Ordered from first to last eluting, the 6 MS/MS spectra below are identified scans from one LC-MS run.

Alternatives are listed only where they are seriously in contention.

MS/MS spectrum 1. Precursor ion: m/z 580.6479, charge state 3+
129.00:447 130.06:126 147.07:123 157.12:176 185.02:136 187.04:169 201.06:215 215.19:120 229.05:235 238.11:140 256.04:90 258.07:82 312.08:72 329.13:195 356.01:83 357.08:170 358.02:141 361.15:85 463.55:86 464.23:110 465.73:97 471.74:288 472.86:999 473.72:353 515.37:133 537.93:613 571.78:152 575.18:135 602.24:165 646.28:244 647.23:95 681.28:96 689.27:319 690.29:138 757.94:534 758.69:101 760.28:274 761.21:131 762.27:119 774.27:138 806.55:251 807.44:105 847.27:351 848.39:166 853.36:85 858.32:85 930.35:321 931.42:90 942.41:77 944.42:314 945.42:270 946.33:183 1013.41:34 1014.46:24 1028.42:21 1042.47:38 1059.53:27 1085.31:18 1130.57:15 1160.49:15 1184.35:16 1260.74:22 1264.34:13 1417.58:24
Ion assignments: y1-H2O 157.12, y3 361.15, b5-NH3 464.23, y15+++ 537.93, y5 575.18, y6 646.28, y6 13C 647.23, b13-H2O++ 681.28, y14++ 757.94, y7 or b15-H2O++ 774.27, y15++ 806.55, b8 853.36, y10 1130.57, y13 1417.58
Proposed peptides:
1. KPPASENELKAVDVSR (confidence 90%)

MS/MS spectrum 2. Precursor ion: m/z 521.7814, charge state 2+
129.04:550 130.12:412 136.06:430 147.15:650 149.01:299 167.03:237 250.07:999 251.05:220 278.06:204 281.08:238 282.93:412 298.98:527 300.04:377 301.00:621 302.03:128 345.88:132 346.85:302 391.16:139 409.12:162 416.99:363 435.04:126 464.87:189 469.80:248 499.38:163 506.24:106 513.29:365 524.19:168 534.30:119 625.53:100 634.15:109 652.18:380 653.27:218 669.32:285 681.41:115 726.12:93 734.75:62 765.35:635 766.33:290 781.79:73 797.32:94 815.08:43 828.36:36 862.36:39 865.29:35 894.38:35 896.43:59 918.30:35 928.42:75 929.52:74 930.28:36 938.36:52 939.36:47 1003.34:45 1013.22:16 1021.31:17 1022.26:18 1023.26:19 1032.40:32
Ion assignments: y1-H2O 129.04, Imm-Y 136.06, y1 147.15, a2 250.07, b2 278.06, b3 391.16, y3 409.12, y7++ 464.87, y4-H2O 506.24, y4 524.19, y5 652.18, y6 765.35, y6 13C 766.33, b6 797.32, b7 896.43, y7 928.42
Proposed peptides:
1. NYIKDYVK (confidence 99%)

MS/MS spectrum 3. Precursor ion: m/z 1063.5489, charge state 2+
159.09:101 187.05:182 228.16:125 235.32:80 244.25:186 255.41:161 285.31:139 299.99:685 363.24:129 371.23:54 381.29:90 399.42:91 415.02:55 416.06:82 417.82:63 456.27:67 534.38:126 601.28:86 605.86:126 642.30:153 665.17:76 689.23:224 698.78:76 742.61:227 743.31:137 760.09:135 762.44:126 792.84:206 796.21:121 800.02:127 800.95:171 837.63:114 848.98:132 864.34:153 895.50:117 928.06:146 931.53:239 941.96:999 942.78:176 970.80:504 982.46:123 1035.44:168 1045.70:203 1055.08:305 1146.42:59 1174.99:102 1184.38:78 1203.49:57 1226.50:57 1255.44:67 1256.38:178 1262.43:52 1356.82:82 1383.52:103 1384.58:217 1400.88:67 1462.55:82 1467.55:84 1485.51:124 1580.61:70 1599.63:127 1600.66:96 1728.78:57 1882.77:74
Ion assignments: a2 159.09, b2 187.05, y2 244.25, b3 299.99, y3-H2O 363.24, a4 371.23, y3 or b4-H2O 381.29, b4 399.42, b11++ 601.28, b6 642.30, y5 665.17, b7 743.31, y6 796.21, y14++ or b15-H2O++ 864.34, b16++ 941.96, y16++ 970.80, y8-H2O 1035.44, y10 1255.44, y11 1383.52, y12-NH3 1467.55, b14-H2O 1580.61, y13 1599.63, y13 13C 1600.66, b15-NH3 1728.78, b16 1882.77
Proposed peptides:
1. SVLVKDTQAMKEMHFHPK (confidence 99%)

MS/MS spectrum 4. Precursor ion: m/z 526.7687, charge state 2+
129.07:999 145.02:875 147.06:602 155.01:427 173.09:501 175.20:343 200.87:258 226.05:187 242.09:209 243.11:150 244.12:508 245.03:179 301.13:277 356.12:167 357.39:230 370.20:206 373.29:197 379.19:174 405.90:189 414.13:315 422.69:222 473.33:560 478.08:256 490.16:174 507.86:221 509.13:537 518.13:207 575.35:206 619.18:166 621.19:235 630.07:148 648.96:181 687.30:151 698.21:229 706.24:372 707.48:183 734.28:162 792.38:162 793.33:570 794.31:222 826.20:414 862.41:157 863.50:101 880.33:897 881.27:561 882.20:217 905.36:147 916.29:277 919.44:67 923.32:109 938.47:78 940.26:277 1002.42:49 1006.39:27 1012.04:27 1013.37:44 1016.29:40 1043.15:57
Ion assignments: y1-H2O 129.07, a2 145.02, y1 147.06, b2-H2O 155.01, b2 173.09, b3-H2O or y2-H2O 242.09, y3-NH3 356.12, y3 373.29, y5 619.18, y6 706.24, y7 793.33, y7 13C 794.31, y8-H2O 862.41, y8-H2O 13C 863.50, y8 880.33, y8 13C 881.27
Proposed peptides:
1. ATSSSDMLLK (confidence 99%)

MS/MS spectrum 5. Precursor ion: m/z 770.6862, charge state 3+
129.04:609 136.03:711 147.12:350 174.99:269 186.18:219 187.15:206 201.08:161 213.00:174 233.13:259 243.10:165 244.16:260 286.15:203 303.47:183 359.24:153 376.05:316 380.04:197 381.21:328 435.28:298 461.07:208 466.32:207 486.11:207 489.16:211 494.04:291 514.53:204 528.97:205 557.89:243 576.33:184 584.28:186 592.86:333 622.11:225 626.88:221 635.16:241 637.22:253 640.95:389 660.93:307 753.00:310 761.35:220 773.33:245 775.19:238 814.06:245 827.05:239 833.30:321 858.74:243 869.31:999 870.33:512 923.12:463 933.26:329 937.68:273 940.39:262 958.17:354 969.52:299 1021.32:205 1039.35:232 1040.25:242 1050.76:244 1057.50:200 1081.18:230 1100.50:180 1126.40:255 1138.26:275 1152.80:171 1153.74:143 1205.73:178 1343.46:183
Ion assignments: y1-H2O 129.04, Imm-Y 136.03, y1 147.12, a2 174.99, y3 381.21, y7++ 435.28, y4 494.04, b10++ 592.86, y7 869.31, y7 13C 870.33, y16++ 933.26, b9 1021.32, y9 1039.35, y10 1126.40
Proposed peptides:
1. AMKDNEMSNYSAVPDYIFSK (confidence 90%)

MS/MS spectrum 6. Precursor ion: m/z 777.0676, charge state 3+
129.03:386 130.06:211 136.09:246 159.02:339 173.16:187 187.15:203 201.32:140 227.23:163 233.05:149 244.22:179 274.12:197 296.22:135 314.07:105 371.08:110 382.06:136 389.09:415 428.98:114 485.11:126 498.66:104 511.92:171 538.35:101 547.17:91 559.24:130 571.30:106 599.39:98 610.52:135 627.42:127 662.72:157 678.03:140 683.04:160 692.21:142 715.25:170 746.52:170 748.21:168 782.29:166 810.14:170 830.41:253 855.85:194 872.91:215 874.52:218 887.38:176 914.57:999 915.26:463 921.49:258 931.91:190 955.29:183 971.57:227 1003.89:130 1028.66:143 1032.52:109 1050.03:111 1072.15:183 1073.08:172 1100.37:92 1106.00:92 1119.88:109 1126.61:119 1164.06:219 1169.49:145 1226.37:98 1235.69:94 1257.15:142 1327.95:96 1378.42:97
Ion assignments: a2 159.02, b2 187.15, b3 274.12, b4-H2O 371.08, b4 389.09, y4 547.17, b6 599.39, y19+++ 715.25, y20+++ 748.21, y16++ 914.57, y8 971.57, y18++ 1028.66, y19++ 1072.15
Proposed peptides:
1. SVSDIPETESLVTVPLDDRTR (confidence 99%)

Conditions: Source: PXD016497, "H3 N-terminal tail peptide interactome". The sample under study is from Xenopus laevis. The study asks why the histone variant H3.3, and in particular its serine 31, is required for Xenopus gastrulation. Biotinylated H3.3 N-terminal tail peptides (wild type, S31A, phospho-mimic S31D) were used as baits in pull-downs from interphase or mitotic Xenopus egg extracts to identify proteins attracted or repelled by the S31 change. Sample conditions: material: egg extract; extract: biotinylated H3.3 N-terminal tail peptide pull-down, streptavidin beads. The digest was prepared with trypsin. Instrument = Orbitrap Fusion; fragmentation = HCD. Low-resolution MS/MS; allow 0.5 m/z on fragment masses.